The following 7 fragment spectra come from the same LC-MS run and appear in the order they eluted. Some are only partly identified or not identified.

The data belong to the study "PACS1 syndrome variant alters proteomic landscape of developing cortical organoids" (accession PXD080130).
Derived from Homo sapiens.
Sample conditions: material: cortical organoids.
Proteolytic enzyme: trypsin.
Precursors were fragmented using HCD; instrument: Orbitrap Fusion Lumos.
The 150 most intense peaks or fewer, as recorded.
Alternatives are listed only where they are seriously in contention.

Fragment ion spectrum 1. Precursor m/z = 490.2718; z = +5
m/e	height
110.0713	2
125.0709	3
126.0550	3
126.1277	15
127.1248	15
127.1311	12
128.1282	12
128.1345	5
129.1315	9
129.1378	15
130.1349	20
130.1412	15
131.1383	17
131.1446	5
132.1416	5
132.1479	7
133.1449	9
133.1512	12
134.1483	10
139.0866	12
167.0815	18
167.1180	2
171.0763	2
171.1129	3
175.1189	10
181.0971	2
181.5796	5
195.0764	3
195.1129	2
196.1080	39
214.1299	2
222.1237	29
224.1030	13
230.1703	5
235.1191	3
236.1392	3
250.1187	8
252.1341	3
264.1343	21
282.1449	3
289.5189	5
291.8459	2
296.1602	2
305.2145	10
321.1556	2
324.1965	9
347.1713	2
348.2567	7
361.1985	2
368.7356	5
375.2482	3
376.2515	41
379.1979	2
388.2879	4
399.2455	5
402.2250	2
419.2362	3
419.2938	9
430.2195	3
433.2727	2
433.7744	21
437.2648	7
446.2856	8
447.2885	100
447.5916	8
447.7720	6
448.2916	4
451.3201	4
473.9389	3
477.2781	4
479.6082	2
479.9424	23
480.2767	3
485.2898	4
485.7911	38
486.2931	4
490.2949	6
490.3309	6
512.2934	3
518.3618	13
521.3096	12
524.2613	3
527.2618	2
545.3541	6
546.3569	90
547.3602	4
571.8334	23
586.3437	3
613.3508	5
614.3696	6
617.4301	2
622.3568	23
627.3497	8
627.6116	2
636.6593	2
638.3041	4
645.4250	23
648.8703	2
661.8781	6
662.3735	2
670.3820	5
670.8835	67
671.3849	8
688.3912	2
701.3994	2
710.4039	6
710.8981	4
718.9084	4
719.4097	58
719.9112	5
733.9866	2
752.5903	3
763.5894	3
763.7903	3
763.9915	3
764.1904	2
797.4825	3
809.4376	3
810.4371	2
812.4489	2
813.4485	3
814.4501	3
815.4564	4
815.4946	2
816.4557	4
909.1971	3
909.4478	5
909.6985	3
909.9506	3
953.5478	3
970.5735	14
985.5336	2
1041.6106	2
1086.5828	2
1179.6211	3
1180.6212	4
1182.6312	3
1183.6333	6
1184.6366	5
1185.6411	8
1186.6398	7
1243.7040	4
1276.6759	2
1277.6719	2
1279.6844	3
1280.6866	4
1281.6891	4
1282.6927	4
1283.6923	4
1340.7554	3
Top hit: [+304.2071]-AAVVTS[+79.9663]PPPTTAPHK[+304.2071]ER (0.85); else [+304.2071]-AAVVT[+79.9663]SPPPTTAPHK[+304.2071]ER (0.15)
Same sequence; the site is what is uncertain.
Assigned peaks (first sequence): 110.0713 -> imm(H); 126.1277 -> reporter ion; 127.1248 -> reporter ion; 127.1311 -> reporter ion; 128.1282 -> reporter ion; 128.1345 -> reporter ion; 129.1315 -> reporter ion; 129.1378 -> reporter ion; 130.1349 -> reporter ion; 130.1412 -> reporter ion; 131.1383 -> reporter ion; 131.1446 -> reporter ion; 132.1416 -> reporter ion; 132.1479 -> reporter ion; 133.1449 -> reporter ion; 133.1512 -> reporter ion; 134.1483 -> reporter ion; 167.1180 -> PP-28 internal; 171.1129 -> AV internal; 175.1189 -> y1; 195.1129 -> PP internal; 235.1191 -> PH internal; 291.8459 -> y4(3+); 296.1602 -> PPT internal; 305.2145 -> cleaved tag; 324.1965 -> y5(3+); 348.2567 -> a1; 368.7356 -> y3(2+); 376.2515 -> b1; 419.2938 -> a2; 437.2648 -> y4(2+); 447.2885 -> b2; 447.5916 -> y9(3+); 448.2916 -> b2 M+1; 477.2781 -> y5-17(2+); 479.9424 -> y10(3+); 480.2767 -> y10(3+) M+1; 485.7911 -> y5(2+); 486.2931 -> y5(2+) M+1; 512.2934 -> y11(3+); 518.3618 -> a3; 521.3096 -> y6(2+); 546.3569 -> b3; 547.3602 -> b3 M+1; 571.8334 -> y7(2+); 613.3508 -> y8-18(2+); 617.4301 -> a4; 622.3568 -> y8(2+); 645.4250 -> b4; 661.8781 -> y9-18(2+); 662.3735 -> y9-18(2+) M+1; 670.8835 -> y9(2+); 671.3849 -> y9(2+) M+1; 710.4039 -> y10-18(2+); 719.4097 -> y10(2+); 719.9112 -> y10(2+) M+1; 815.4946 -> b6-98; 953.5478 -> y5-17; 970.5735 -> y5; 1041.6106 -> y6; 1243.7040 -> y8; 1340.7554 -> y9

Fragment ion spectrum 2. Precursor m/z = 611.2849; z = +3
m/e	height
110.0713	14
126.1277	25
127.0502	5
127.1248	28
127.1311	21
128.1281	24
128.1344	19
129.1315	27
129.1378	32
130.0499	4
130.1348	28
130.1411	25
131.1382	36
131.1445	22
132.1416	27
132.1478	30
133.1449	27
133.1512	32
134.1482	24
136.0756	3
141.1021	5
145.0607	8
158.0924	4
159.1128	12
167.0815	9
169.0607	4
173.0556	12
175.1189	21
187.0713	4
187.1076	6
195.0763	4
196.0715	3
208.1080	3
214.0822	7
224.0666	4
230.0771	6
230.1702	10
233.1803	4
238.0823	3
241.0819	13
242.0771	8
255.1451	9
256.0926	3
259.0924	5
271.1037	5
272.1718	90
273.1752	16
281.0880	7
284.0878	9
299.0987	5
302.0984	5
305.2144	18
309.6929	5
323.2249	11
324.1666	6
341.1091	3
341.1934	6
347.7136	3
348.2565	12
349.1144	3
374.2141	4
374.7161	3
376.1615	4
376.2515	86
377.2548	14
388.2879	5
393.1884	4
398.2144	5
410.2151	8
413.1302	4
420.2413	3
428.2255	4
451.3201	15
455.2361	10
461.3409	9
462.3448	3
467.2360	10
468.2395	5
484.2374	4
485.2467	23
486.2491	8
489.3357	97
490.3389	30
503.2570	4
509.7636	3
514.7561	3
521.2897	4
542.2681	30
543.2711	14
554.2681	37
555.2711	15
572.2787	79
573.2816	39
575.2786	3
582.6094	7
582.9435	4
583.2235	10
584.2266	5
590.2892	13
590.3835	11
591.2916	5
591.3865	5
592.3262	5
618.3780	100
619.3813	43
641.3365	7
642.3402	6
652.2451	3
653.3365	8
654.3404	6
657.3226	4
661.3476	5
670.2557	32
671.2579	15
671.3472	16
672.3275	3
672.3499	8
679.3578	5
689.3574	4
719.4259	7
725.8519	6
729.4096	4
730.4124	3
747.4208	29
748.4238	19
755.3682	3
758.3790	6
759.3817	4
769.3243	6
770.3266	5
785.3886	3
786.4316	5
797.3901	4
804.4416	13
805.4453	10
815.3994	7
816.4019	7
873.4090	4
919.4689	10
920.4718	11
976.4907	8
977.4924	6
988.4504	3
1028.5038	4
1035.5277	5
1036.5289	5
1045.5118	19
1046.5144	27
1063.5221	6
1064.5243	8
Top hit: [+304.2071]-ALEEGDGSVSGSS[+79.9663]PR (0.98)
Assigned peaks: 126.1277 -> reporter ion; 127.0502 -> GS-18 internal; 127.1248 -> reporter ion; 127.1311 -> reporter ion; 128.1281 -> reporter ion; 128.1344 -> reporter ion; 129.1315 -> reporter ion; 129.1378 -> reporter ion; 130.1348 -> reporter ion; 130.1411 -> reporter ion; 131.1382 -> reporter ion; 131.1445 -> reporter ion; 132.1416 -> reporter ion; 132.1478 -> reporter ion; 133.1449 -> reporter ion; 133.1512 -> reporter ion; 134.1482 -> reporter ion; 145.0607 -> GS internal; 158.0924 -> y1-17; 159.1128 -> SV-28 internal; 169.0607 -> EG-18 internal; 173.0556 -> GD internal; 175.1189 -> y1; 187.0713 -> EG internal; 187.1076 -> SV internal; 230.0771 -> GDG internal; 241.0819 -> EE-18 internal; 255.1451 -> y2-17; 259.0924 -> EE internal; 272.1718 -> y2; 273.1752 -> y2 M+1; 284.0878 -> EGD-18 internal; 302.0984 -> EGD internal; 305.2144 -> cleaved tag; 341.1934 -> y3-98; 348.2565 -> a1; 376.1615 -> y7-18(2+); 376.2515 -> b1; 377.2548 -> b1 M+1; 428.2255 -> y4-98; 461.3409 -> a2; 462.3448 -> a2 M+1; 485.2467 -> y5-98; 486.2491 -> y5-98 M+1; 489.3357 -> b2; 490.3389 -> b2 M+1; 572.2787 -> y6-98; 573.2816 -> y6-98 M+1; 583.2235 -> y5; 584.2266 -> y5 M+1; 590.3835 -> a3; 591.3865 -> a3 M+1; 618.3780 -> b3; 619.3813 -> b3 M+1; 652.2451 -> y6-18; 670.2557 -> y6; 671.2579 -> y6 M+1; 671.3472 -> y7-98; 672.3499 -> y7-98 M+1; 719.4259 -> a4; 729.4096 -> b4-18; 730.4124 -> b4-18 M+1; 747.4208 -> b4; 748.4238 -> b4 M+1; 758.3790 -> y8-98; 759.3817 -> y8-98 M+1; 769.3243 -> y7; 770.3266 -> y7 M+1; 786.4316 -> b5-18; 804.4416 -> b5; 805.4453 -> b5 M+1; 815.3994 -> y9-98; 816.4019 -> y9-98 M+1; 919.4689 -> b6; 920.4718 -> b6 M+1; 976.4907 -> b7; 977.4924 -> b7 M+1; 1035.5277 -> a8; 1036.5289 -> a8 M+1; 1045.5118 -> b8-18; 1063.5221 -> b8; 1064.5243 -> b8 M+1

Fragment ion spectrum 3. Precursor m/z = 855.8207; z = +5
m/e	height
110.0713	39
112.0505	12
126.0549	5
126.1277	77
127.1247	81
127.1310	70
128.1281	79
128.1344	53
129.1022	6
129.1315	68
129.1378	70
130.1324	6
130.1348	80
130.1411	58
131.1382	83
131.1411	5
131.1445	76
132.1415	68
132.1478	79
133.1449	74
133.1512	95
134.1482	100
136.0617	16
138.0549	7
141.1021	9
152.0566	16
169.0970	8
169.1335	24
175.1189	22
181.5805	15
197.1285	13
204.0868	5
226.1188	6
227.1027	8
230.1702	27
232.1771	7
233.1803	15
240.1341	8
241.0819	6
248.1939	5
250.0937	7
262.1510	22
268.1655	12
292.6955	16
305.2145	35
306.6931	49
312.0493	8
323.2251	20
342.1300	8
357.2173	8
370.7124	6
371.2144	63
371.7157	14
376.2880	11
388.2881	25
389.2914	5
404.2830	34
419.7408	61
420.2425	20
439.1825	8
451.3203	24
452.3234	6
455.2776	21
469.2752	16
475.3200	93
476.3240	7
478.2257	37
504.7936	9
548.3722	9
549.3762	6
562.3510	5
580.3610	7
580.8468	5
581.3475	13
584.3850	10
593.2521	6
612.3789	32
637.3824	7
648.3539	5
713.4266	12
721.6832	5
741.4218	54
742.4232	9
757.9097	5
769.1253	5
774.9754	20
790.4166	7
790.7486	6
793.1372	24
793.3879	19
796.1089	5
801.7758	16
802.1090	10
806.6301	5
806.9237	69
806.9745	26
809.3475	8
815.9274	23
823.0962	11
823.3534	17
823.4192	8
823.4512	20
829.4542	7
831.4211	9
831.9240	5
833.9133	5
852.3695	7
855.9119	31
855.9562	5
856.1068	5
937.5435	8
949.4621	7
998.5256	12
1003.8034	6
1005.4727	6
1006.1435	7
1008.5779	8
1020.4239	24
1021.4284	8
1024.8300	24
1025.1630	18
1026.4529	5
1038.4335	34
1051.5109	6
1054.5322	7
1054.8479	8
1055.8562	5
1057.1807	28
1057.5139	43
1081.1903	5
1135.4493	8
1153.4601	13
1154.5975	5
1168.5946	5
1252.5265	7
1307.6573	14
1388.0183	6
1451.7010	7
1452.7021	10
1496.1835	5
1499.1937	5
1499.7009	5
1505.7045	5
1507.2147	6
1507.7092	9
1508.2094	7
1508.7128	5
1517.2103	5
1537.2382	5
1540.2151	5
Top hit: [+304.2071]-VAHEPVAPPEDK[+304.2071]ESES[+79.9663]EAK[+304.2071]VDGETASDSESR (0.60); else [+304.2071]-VAHEPVAPPEDK[+304.2071]ES[+79.9663]ESEAK[+304.2071]VDGETASDSESR (0.40)
Same sequence; the site is what is uncertain.
Assigned peaks (first sequence): 110.0713 -> imm(H); 126.1277 -> reporter ion; 127.1247 -> reporter ion; 127.1310 -> reporter ion; 128.1281 -> reporter ion; 128.1344 -> reporter ion; 129.1315 -> reporter ion; 129.1378 -> reporter ion; 130.1324 -> reporter ion; 130.1348 -> reporter ion; 130.1411 -> reporter ion; 131.1382 -> reporter ion; 131.1411 -> reporter ion; 131.1445 -> reporter ion; 132.1415 -> reporter ion; 132.1478 -> reporter ion; 133.1449 -> reporter ion; 133.1512 -> reporter ion; 134.1482 -> reporter ion; 141.1021 -> AP-28 internal; 169.0970 -> AP internal; 169.1335 -> PV-28 internal; 175.1189 -> y1; 197.1285 -> PV internal; 227.1027 -> EP internal; 262.1510 -> y2; 268.1655 -> PVA internal; 305.2145 -> cleaved tag; 306.6931 -> b3(2+); 342.1300 -> PED internal; 371.2144 -> b4(2+); 371.7157 -> b4(2+) M+1; 376.2880 -> a1; 404.2830 -> b1; 419.7408 -> b5(2+); 420.2425 -> b5(2+) M+1; 439.1825 -> PPED internal; 469.2752 -> b6(2+); 475.3200 -> b2; 476.3240 -> b2 M+1; 478.2257 -> y4; 504.7936 -> b7(2+); 562.3510 -> K[+304.2071]E internal; 584.3850 -> a3; 593.2521 -> y5; 612.3789 -> b3; 713.4266 -> a4; 741.4218 -> b4; 742.4232 -> b4 M+1; 833.9133 -> y13-18(2+); 852.3695 -> y8; 937.5435 -> b6; 1008.5779 -> b7; 1020.4239 -> y10-18; 1021.4284 -> y10-18 M+1; 1026.4529 -> y16(2+); 1038.4335 -> y10; 1135.4493 -> y11-18; 1153.4601 -> y11; 1252.5265 -> y12

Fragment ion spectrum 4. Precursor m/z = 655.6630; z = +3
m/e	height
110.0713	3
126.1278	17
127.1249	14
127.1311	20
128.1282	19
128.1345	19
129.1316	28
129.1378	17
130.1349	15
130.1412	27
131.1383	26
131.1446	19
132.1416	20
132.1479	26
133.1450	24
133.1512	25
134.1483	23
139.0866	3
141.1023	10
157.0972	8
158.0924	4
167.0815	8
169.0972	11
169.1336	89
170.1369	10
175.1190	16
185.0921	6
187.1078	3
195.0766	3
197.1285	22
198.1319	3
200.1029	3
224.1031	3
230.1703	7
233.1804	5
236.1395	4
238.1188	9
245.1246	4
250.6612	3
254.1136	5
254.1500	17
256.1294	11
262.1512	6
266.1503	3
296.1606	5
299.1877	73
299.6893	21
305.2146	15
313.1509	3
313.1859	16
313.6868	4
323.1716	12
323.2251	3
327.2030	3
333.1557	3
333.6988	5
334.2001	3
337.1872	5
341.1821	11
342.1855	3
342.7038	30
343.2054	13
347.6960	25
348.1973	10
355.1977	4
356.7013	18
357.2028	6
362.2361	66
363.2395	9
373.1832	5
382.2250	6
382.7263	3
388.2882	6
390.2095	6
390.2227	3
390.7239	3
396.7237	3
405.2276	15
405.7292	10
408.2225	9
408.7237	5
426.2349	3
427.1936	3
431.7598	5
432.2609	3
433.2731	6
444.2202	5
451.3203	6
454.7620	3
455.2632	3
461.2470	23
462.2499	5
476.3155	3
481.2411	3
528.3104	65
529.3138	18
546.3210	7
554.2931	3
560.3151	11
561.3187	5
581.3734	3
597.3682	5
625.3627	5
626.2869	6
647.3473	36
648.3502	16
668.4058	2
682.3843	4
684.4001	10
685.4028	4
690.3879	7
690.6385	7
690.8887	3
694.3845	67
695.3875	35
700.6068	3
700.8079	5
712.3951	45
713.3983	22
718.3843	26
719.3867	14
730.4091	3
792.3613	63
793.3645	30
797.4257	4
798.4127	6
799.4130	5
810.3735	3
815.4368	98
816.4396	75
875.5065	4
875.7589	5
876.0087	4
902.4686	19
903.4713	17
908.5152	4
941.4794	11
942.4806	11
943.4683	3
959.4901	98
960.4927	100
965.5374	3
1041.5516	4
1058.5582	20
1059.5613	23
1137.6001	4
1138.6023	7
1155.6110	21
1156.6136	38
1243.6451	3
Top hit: [+304.2071]-GPS[+79.9663]PSPVGSPASVAQSR (0.98)
Assigned peaks: 126.1278 -> reporter ion; 127.1249 -> reporter ion; 127.1311 -> reporter ion; 128.1282 -> reporter ion; 128.1345 -> reporter ion; 129.1316 -> reporter ion; 129.1378 -> reporter ion; 130.1349 -> reporter ion; 130.1412 -> reporter ion; 131.1383 -> reporter ion; 131.1446 -> reporter ion; 132.1416 -> reporter ion; 132.1479 -> reporter ion; 133.1450 -> reporter ion; 133.1512 -> reporter ion; 134.1483 -> reporter ion; 141.1023 -> PA-28 internal; 157.0972 -> VG internal; 158.0924 -> y1-17; 167.0815 -> PS-18 internal; 169.0972 -> PA internal; 169.1336 -> PV-28 internal; 170.1369 -> PV-28 internal M+1; 175.1190 -> y1; 185.0921 -> PS internal; 187.1078 -> SV internal; 197.1285 -> PV internal; 198.1319 -> PV internal M+1; 200.1029 -> AQ internal; 238.1188 -> SPA-18 internal; 245.1246 -> y2-17; 254.1500 -> PVG internal; 256.1294 -> SPA internal; 262.1512 -> y2; 305.2146 -> cleaved tag; 313.1509 -> GSPA internal; 341.1821 -> SPVG internal; 342.1855 -> SPVG internal M+1; 355.1977 -> PASV internal; 362.2361 -> b1; 363.2395 -> b1 M+1; 373.1832 -> y3-17; 390.2095 -> y3; 408.2225 -> y8(2+); 408.7237 -> y8(2+) M+1; 426.2349 -> PASVA internal; 444.2202 -> y4-17; 461.2470 -> y4; 462.2499 -> y4 M+1; 528.3104 -> b3-98; 529.3138 -> b3-98 M+1; 554.2931 -> PASVAQ internal; 560.3151 -> y5; 561.3187 -> y5 M+1; 625.3627 -> b4-98; 626.2869 -> b3; 647.3473 -> y6; 648.3502 -> y6 M+1; 712.3951 -> b5-98; 713.3983 -> b5-98 M+1; 718.3843 -> y7; 719.3867 -> y7 M+1; 792.3613 -> b5-18; 793.3645 -> b5-18 M+1; 797.4257 -> y8-18; 798.4127 -> y8-17; 799.4130 -> y8-17 M+1; 810.3735 -> b5; 815.4368 -> y8; 816.4396 -> y8 M+1; 902.4686 -> y9; 903.4713 -> y9 M+1; 908.5152 -> b7-98; 941.4794 -> y10-18; 942.4806 -> y10-18 M+1; 959.4901 -> y10; 960.4927 -> y10 M+1; 965.5374 -> b8-98; 1058.5582 -> y11; 1059.5613 -> y11 M+1; 1137.6001 -> y12-18; 1155.6110 -> y12

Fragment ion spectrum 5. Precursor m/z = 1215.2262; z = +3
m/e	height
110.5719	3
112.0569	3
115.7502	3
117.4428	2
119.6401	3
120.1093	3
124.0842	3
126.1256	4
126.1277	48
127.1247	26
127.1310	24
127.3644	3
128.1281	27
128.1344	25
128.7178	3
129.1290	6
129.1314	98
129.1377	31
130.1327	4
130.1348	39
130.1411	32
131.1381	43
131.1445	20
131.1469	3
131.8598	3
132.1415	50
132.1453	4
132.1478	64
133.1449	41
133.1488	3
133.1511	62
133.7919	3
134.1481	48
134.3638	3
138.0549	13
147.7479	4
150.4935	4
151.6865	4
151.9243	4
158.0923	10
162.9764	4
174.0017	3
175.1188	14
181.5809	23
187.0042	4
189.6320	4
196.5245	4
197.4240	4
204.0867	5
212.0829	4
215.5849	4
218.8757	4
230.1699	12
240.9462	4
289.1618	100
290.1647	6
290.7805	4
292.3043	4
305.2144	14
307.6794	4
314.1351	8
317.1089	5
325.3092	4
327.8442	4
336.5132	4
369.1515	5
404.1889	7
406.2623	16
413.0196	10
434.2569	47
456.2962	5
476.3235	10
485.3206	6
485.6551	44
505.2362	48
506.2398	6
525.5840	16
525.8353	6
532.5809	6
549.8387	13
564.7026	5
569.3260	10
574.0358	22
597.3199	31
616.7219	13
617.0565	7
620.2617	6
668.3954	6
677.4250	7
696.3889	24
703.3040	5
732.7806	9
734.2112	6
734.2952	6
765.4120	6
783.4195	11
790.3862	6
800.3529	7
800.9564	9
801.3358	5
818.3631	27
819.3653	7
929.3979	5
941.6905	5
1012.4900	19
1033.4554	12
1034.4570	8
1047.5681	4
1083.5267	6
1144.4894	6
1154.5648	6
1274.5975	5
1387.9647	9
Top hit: [+304.2071]-EYVSNDAAQS[+79.9663]DDEEK[+304.2071]LQSQPTDTDGGR (0.99)
Assigned peaks: 126.1256 -> reporter ion; 126.1277 -> reporter ion; 127.1247 -> reporter ion; 127.1310 -> reporter ion; 128.1281 -> reporter ion; 128.1344 -> reporter ion; 129.1290 -> reporter ion; 129.1314 -> reporter ion; 129.1377 -> reporter ion; 130.1327 -> reporter ion; 130.1348 -> reporter ion; 130.1411 -> reporter ion; 131.1381 -> reporter ion; 131.1445 -> reporter ion; 131.1469 -> reporter ion; 132.1415 -> reporter ion; 132.1453 -> reporter ion; 132.1478 -> reporter ion; 133.1449 -> reporter ion; 133.1488 -> reporter ion; 133.1511 -> reporter ion; 134.1481 -> reporter ion; 158.0923 -> y1-17; 175.1188 -> y1; 289.1618 -> y3; 290.1647 -> y3 M+1; 305.2144 -> cleaved tag; 314.1351 -> PTD internal; 317.1089 -> SND internal; 404.1889 -> y4; 406.2623 -> a1; 434.2569 -> b1; 505.2362 -> y5; 506.2398 -> y5 M+1; 569.3260 -> a2; 597.3199 -> b2; 620.2617 -> y6; 668.3954 -> a3; 696.3889 -> b3; 703.3040 -> y7-18; 765.4120 -> b4-18; 783.4195 -> b4; 800.3529 -> y8-18; 801.3358 -> y8-17; 818.3631 -> y8; 819.3653 -> y8 M+1; 929.3979 -> y9-17; 1012.4900 -> b6; 1033.4554 -> y10; 1034.4570 -> y10 M+1; 1083.5267 -> b7; 1144.4894 -> y11-17; 1154.5648 -> b8; 1274.5975 -> y12

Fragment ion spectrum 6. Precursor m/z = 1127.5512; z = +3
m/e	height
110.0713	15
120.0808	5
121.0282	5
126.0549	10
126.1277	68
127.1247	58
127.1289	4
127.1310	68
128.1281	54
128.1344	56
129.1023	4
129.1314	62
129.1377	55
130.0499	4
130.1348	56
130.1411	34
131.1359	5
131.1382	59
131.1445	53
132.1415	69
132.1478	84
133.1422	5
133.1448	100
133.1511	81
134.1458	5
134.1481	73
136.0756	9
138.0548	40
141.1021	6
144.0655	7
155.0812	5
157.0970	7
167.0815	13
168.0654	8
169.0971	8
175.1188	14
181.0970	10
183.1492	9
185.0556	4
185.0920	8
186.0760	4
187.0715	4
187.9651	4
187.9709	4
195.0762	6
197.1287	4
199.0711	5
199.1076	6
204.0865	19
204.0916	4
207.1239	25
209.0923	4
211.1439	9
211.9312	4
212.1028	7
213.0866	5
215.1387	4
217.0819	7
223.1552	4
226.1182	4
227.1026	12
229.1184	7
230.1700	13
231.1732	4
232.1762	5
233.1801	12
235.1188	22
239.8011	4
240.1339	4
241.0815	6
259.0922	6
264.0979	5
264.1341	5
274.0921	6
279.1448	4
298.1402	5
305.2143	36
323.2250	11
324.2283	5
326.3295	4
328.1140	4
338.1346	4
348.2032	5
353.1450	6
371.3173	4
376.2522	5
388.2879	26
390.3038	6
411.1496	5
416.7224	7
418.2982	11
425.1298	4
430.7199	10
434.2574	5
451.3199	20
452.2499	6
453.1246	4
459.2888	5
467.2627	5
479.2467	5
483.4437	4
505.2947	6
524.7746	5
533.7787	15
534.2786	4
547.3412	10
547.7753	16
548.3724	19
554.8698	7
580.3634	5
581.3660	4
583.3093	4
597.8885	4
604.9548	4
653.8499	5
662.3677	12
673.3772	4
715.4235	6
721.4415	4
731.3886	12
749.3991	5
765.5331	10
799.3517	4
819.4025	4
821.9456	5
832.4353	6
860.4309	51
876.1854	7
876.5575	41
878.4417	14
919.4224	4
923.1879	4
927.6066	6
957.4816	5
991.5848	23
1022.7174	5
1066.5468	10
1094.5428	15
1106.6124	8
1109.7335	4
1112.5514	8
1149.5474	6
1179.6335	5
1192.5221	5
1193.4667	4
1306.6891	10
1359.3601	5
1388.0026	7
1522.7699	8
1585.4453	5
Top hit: [+304.2071]-IEDS[+79.9663]EPHIPLIDDTDAEDDAPTK[+304.2071]R (0.99)
Assigned peaks: 110.0713 -> imm(H); 126.1277 -> reporter ion; 127.1247 -> reporter ion; 127.1289 -> reporter ion; 127.1310 -> reporter ion; 128.1281 -> reporter ion; 128.1344 -> reporter ion; 129.1314 -> reporter ion; 129.1377 -> reporter ion; 130.1348 -> reporter ion; 130.1411 -> reporter ion; 131.1359 -> reporter ion; 131.1382 -> reporter ion; 131.1445 -> reporter ion; 132.1415 -> reporter ion; 132.1478 -> reporter ion; 133.1422 -> reporter ion; 133.1448 -> reporter ion; 133.1511 -> reporter ion; 134.1458 -> reporter ion; 134.1481 -> reporter ion; 175.1188 -> y1; 305.2143 -> cleaved tag; 324.2283 -> IPL internal; 348.2032 -> PHI internal; 390.3038 -> a1; 418.2982 -> b1; 547.3412 -> b2; 547.7753 -> b7-98(2+); 653.8499 -> y9(2+); 662.3677 -> b3; 731.3886 -> b4-98; 819.4025 -> y12(2+); 860.4309 -> b5-98; 876.5575 -> y5; 957.4816 -> b6-98; 991.5848 -> y6; 1094.5428 -> b7-98; 1106.6124 -> y7; 1192.5221 -> b7; 1306.6891 -> y9; 1522.7699 -> y11

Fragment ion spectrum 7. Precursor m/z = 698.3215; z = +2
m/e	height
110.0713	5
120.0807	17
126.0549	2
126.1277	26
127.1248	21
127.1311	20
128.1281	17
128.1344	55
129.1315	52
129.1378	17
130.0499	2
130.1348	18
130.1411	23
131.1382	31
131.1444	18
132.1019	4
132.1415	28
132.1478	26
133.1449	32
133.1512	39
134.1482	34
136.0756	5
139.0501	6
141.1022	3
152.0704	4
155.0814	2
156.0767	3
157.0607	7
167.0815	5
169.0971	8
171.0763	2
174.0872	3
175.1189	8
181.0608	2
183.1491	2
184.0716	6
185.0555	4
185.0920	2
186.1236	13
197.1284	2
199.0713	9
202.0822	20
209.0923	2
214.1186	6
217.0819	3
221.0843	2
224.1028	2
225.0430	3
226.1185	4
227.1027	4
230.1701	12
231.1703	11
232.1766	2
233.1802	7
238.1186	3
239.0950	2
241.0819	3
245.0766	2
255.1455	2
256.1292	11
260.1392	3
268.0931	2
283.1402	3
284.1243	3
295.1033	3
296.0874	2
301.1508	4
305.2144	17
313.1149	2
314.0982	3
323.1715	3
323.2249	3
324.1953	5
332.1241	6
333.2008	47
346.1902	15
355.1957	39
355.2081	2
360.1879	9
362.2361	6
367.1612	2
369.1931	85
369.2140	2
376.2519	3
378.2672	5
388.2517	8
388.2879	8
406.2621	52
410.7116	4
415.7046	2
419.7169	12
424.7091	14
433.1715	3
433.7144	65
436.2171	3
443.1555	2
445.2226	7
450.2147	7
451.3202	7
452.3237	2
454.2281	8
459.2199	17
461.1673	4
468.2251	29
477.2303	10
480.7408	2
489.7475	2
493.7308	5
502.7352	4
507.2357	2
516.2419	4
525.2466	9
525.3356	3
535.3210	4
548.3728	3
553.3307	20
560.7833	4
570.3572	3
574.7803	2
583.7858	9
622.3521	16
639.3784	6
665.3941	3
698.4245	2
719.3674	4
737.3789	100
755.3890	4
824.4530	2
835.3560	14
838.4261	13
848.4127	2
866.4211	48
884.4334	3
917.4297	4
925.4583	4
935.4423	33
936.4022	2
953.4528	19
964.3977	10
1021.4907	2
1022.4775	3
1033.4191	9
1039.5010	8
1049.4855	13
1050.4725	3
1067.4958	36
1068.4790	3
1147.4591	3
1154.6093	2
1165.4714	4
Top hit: [+304.2071]-TFS[+79.9663]DESNVL (0.99)
Assigned peaks: 120.0807 -> imm(F); 126.1277 -> reporter ion; 127.1248 -> reporter ion; 127.1311 -> reporter ion; 128.1281 -> reporter ion; 128.1344 -> reporter ion; 129.1315 -> reporter ion; 129.1378 -> reporter ion; 130.1348 -> reporter ion; 130.1411 -> reporter ion; 131.1382 -> reporter ion; 131.1444 -> reporter ion; 132.1415 -> reporter ion; 132.1478 -> reporter ion; 133.1449 -> reporter ion; 133.1512 -> reporter ion; 134.1482 -> reporter ion; 231.1703 -> y2; 283.1402 -> SNV-18 internal; 301.1508 -> SNV internal; 305.2144 -> cleaved tag; 378.2672 -> a1; 406.2621 -> b1; 525.3356 -> a2; 535.3210 -> b2-18; 553.3307 -> b2; 622.3521 -> b3-98; 737.3789 -> b4-98; 835.3560 -> b4; 866.4211 -> b5-98; 936.4022 -> a5; 953.4528 -> b6-98; 964.3977 -> b5; 1033.4191 -> b6-18; 1067.4958 -> b7-98; 1147.4591 -> b7-18; 1165.4714 -> b7